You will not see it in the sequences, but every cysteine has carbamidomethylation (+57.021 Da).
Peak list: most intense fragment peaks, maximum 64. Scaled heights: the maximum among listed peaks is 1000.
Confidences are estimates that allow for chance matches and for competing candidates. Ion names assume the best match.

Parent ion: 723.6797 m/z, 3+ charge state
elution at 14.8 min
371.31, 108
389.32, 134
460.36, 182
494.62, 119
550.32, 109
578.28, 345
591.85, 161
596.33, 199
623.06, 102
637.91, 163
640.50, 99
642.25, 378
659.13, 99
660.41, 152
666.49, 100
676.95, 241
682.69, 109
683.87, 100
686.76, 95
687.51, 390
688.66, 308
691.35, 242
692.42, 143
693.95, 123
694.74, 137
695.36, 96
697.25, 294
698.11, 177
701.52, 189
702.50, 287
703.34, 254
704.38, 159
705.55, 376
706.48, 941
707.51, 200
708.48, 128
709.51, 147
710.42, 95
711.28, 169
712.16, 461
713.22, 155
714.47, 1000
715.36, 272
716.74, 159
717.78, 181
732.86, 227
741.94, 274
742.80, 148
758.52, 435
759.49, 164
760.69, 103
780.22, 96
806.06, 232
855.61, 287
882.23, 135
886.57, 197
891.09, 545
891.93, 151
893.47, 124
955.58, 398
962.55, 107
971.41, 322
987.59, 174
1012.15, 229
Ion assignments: b(4) or y(3)-H2O (371.31), y(3) (389.32), y(4) (460.36), y(9)²⁺ (494.62), b(10)²⁺ (591.85), b(11)²⁺ (642.25), y(6) (687.51), b(12)²⁺ (706.48), p-H2O³⁺ (717.78), b(13)²⁺ (741.94), y(7) (758.52), y(7) 13C (759.49), b(14)²⁺ (806.06), b(15)²⁺ (855.61), y(8) (886.57), b(16)²⁺ (891.09), b(8) (893.47), b(17)²⁺ (955.58), y(17)²⁺ (971.41), y(9) (987.59), b(18)²⁺ (1012.15)
Call: VEAAHQEQCETQAQVAELK
P(correct): 0.99
Calculated mass: 2168.0168 Da
Cleavages seen: 11 of 18
Source protein: Nuclear mitotic apparatus protein 1 (NUMA1, A0A9L0S6T0)
Measured neutral mass: 2168.017 Da

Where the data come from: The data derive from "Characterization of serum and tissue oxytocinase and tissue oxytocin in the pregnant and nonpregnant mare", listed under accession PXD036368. Organism(s): Equus caballus. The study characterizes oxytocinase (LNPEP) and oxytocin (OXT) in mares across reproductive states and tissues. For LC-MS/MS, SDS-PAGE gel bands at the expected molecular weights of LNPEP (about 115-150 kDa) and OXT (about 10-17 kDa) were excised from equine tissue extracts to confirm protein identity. Digestion was done with trypsin. Instrument of acquisition: Orbitrap Fusion. MS2 resolution: low (0.5 m/z tolerance).